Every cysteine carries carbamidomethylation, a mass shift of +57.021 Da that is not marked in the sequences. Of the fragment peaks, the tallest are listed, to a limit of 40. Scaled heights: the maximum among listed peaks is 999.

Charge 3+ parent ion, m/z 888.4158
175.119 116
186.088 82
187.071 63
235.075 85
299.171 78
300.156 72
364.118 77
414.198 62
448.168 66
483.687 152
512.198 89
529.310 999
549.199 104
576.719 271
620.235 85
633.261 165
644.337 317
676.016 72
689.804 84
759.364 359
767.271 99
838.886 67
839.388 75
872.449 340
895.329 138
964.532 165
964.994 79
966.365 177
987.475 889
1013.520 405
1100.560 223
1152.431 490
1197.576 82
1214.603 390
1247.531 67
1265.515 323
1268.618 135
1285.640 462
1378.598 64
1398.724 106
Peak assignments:
- y5, 529.31
- y9, 987.48
- b11, 1152.43
- y12, 1285.64
- y11, 1214.60
- y7, 759.36
- y8, 872.45
- b12, 1265.52
- y6, 644.34
- y10, 1100.56
- b9, 966.37
- b8, 895.33
- y12-NH3, 1268.62
- y1, 175.12
- y13, 1398.72
- b5, 549.20
- b7, 767.27
- b2, 235.08
- b6, 620.24
- int. GQ, 186.09
- y11-NH3, 1197.58
- int. IAN, 299.17
- b3, 364.12
- int. GEL, 300.16
- b13, 1378.60
- int. EG, 187.07
- int. ANLD, 414.20
Proposed peptides: {"M(+15.99)SEGQAM(+15.99)QAGELIANLDLDDPSAVR": "99%"}
Elemental formula: C108H179N31O43S2
Theoretical neutral mass: 2662.2214 Da
Mass error: +1.5 ppm
From protein: Acetyl-CoA carboxylase 1 (ACC1, Q38970)
Protein positions: 728-752
Measured neutral mass: 2662.226 Da

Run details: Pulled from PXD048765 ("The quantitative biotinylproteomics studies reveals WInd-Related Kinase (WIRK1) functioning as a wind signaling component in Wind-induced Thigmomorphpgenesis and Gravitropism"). This sample is of Arabidopsis thaliana origin. Recorded for this sample: material: aerial parts; treatment: wind 4 m/s for 5 min; genotype: MKK1-TurboID transgenic. The peptides were measured on Orbitrap Fusion Lumos.